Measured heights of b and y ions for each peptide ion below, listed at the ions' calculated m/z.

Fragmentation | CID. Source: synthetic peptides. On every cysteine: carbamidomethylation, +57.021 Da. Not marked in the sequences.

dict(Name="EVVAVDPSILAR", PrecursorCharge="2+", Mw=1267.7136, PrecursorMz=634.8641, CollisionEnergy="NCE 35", mzs=[229.118,246.156,328.187,359.240,386.222,399.224,435.756,471.274,472.324,498.292,520.809,559.356,570.343,613.319,656.409,710.372,771.436,797.404,870.504,910.488,941.541,1023.572,1040.610,1094.609,1139.678], intensities=[55,16,86,54,10,181,9,34,10,222,244,15,6,108,396,3,1000,3,325,14,241,9,109,10,1], ann=["b2","y2","b3","y3","y7²⁺","b4","y8²⁺","y9²⁺","y4","b5","y10²⁺","y5","y11²⁺","b6","y6","b7","y7","b8","y8","b9","y9","b10","y10","b11","y11"])

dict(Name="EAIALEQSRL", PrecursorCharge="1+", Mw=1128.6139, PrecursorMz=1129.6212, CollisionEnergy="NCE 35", mzs=[314.171,375.235,385.208,498.292,503.294,627.335,632.336,745.420,755.393,816.457,842.425,929.541,998.527,1000.579], intensities=[1,25,62,48,432,59,50,79,58,109,37,86,986,1000], ann=["b3","y3","b4","b5","y4","b6","y5","y6","b7","y7","b8","y8","b9","y9"])

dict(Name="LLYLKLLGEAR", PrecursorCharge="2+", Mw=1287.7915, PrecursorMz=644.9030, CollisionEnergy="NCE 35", mzs=[227.175,246.156,273.156,316.213,375.199,390.239,393.745,429.297,432.220,450.287,503.323,531.819,545.304,588.361,631.418,658.388,744.502,786.483,857.586,899.567,914.607,1043.650,1062.631,1114.687,1175.715], intensities=[163,361,1,1,59,456,107,1,549,71,131,761,584,216,119,1000,290,781,306,348,50,231,240,27,5], ann=["b2","y2","y5²⁺","b5²⁺","y3","b3","y7²⁺","b7²⁺","y4","y8²⁺","b4","y9²⁺","y5","y10²⁺","b5","y6","b6","y7","b7","y8","b8","b9","y9","b10","y10"])

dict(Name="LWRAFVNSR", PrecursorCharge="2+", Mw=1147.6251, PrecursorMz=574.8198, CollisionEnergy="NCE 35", mzs=[175.119,238.135,262.151,264.158,300.171,337.692,347.188,376.194,387.227,425.238,444.248,456.272,475.262,487.764,518.278,527.309,622.331,674.377,693.368,773.446,849.469,887.489,974.521,1035.548], intensities=[76,2,54,7,153,40,3,123,22,143,27,298,165,21,204,71,338,152,1000,333,28,310,231,1], ann=["y1","y4²⁺","y2","b4²⁺","b2","b5²⁺","y6²⁺","y3","b6²⁺","y7²⁺","b7²⁺","b3","y4","b8²⁺","y8²⁺","b4","y5","b5","y6","b6","y7","b7","b8","y8"])

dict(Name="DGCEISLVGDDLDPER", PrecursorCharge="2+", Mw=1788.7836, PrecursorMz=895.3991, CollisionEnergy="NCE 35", mzs=[304.162,333.086,401.214,462.129,508.238,516.241,575.213,608.296,629.325,662.245,729.360,744.352,775.329,809.375,837.886,859.379,874.398,916.401,931.419,1015.469,1046.446,1128.553,1161.473,1215.585,1274.557,1328.669,1389.584,1457.712,1486.637,1615.679,1617.742,1674.764], intensities=[8,16,289,42,1,106,74,2,43,37,18,115,94,12,12,123,337,1000,38,427,28,126,21,393,93,58,194,18,2,14,1,1], ann=["y2","b3","y3","b4","y9²⁺","y4","b5","y11²⁺","y5","b6","y13²⁺","y6","b7","y14²⁺","y15²⁺","y7","b8","y8","b9","y9","b10","y10","b11","y11","b12","y12","b13","y13","b14","b15","y14","y15"])

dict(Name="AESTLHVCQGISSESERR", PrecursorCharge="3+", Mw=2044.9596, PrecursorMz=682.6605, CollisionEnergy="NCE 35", mzs=[201.087,274.151,288.119,320.158,331.220,382.188,389.167,425.704,449.708,460.263,502.251,510.757,513.737,547.295,574.786,598.790,639.310,642.306,654.802,676.337,704.336,738.378,750.343,763.369,772.865,793.859,829.407,850.401,858.381,879.931,898.409,936.431,963.485,987.969,1020.507,1026.467,1083.489,1196.573,1283.605,1370.637,1407.665,1499.679,1715.754], intensities=[20,13,20,3,19,4,13,22,4,13,24,20,17,13,38,28,111,17,287,148,404,67,1,20,1000,20,169,28,22,132,9,49,12,15,5,12,4,17,1,7,1,6,29], ann=["b2","y4²⁺","b3","b6²⁺","y2","y6²⁺","b4","y7²⁺","b8²⁺","y3","b5","y9²⁺","b9²⁺","y4","y10²⁺","b11²⁺","b6","b12²⁺","y11²⁺","y5","y12²⁺","b7","b14²⁺","y6","y13²⁺","b15²⁺","y14²⁺","y7","b16²⁺","y15²⁺","b8","b17²⁺","y8","y17²⁺","y9","b9","b10","b11","b12","b13","y12","b14","b16"])